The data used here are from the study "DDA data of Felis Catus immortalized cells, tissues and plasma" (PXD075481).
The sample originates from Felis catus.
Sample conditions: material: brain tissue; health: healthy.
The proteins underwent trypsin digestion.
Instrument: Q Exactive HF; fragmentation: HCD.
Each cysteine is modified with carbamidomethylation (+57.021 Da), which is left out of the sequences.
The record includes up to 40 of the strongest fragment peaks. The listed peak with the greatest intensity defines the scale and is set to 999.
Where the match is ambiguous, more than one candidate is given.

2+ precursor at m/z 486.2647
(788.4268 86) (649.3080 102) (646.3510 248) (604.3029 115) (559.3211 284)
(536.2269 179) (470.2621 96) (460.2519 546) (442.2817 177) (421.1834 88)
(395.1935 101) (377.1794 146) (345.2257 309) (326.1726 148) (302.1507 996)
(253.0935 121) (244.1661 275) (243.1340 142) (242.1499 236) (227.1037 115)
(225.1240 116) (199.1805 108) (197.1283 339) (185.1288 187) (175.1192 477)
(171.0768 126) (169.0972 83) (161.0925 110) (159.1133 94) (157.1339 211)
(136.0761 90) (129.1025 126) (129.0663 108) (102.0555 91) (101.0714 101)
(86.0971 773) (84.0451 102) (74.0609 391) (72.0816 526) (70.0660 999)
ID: [Gln->pyro-Glu]-QITSVDAVR
Probability correct: 99%
Calculated monoisotopic mass: 970.5084 Da; Mass error: +6.7 ppm
Assigned peaks:
72.0816 → imm(V)
74.0609 → imm(T)
84.0451 → a1
86.0971 → imm(L/I)
101.0714 → imm(Q)
175.1192 → y1
197.1283 → a2
225.1240 → b2
326.1726 → b3
345.2257 → y3
395.1935 → b4-H2O
460.2519 → y4
559.3211 → y5
646.3510 → y6